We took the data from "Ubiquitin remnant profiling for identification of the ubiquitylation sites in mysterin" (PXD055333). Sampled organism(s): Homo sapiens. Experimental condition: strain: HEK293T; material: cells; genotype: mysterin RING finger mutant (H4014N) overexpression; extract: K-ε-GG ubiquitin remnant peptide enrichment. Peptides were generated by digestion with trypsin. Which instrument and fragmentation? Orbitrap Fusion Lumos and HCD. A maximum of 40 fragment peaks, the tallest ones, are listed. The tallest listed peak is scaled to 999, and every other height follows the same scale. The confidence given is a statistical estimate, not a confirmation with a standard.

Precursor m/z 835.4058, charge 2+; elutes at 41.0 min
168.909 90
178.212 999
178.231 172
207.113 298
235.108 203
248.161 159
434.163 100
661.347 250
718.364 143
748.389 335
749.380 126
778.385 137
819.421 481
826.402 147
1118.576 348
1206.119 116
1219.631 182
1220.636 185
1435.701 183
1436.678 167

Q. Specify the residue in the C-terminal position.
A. It is lysine (K).

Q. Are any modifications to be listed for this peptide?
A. Yes. Modification(s): a diglycine remnant of ubiquitin on K7.

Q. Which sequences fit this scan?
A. AYTDTGK[GG]ASGNLETK
Posterior probability: 0.99

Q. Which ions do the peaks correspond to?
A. 819.421 is y8+; 1118.576 is y10+; 748.389 is y7+; 207.113 is a2+; 661.347 is y6+; 235.108 is b2+; 1220.636 is y11+ isotope; 1435.701 is y13+; 1219.631 is y11+; 248.161 is y2+; 826.402 is precursor-H2O++